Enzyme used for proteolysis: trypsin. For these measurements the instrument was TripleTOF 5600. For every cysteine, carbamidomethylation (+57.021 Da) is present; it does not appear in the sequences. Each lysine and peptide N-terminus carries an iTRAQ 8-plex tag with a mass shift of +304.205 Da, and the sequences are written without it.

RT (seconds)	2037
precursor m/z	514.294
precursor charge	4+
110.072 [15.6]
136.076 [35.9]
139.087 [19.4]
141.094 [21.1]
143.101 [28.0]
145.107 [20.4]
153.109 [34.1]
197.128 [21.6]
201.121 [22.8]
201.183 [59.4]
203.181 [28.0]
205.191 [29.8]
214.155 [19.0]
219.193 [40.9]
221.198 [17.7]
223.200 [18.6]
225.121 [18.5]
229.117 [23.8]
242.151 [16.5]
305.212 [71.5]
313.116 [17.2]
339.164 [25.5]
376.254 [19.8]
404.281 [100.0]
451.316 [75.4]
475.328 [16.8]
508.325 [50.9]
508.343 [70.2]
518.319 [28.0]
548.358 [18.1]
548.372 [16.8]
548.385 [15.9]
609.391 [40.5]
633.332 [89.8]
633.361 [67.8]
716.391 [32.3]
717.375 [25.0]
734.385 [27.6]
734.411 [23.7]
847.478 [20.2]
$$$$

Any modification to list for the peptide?
Nope.

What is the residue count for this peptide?
The peptide has 13 residues.

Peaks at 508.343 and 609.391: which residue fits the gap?
Observed difference: 101.048. Matching residue: threonine (T). Residue mass: 101.048.

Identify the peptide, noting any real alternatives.
VNDTIQIDLETGK, probability 0.99

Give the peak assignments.
451.32  y1
508.34  y2
609.39  y3
404.28  b1
518.32  b2
633.36  b3
734.41  b4
847.48  b5
716.39  b4-H2O
717.38  b4-NH3
305.21  cleaved tag

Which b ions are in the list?
b1, b2, b3, b4 and b5.